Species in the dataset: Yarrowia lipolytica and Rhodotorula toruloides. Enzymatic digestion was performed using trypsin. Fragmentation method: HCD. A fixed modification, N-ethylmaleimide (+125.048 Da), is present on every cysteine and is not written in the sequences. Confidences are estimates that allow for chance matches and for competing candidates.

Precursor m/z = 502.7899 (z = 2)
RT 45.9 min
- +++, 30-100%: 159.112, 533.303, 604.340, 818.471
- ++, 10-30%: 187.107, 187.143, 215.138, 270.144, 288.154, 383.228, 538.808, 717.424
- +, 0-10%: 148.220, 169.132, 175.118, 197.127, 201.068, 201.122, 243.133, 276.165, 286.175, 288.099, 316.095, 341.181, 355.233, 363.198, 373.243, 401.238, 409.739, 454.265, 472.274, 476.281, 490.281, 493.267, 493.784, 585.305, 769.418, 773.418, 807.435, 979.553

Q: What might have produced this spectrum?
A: {"SVTIAGISTR": "99%"}

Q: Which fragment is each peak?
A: y6 at 604.340 | y8 at 818.471 | y5 at 533.303 | a2 at 159.112 | y7 at 717.424 | int TI-CO at 187.143 | b2 at 187.107 | b3 at 288.154 | b3-H2O at 270.144 | b4-H2O at 383.228 | int TI at 215.138 | parent-H2O^2 at 493.784 | y3 at 363.198 | y4 at 476.281 | int IAGI at 355.233 | b5-H2O at 454.265 | b4 at 401.238 | y8^2 at 409.739 | int TIA at 286.175 | y1 at 175.118 | b5 at 472.274 | int TI-H2O at 197.127 | a4 at 373.243 | y2 at 276.165 | int VT at 201.122

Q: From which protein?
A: General negative regulator of transcription subunit 1 (Rt10032_c17g5878, A0A511KNE0, Rhodotorula toruloides), residues 1860 to 1869 (other genes whose proteins hold it: 2).

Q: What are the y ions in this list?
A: y1, y2, y3, y4, y5, y6, y7 and y8.

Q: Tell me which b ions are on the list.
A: b2, b3, b4 and b5.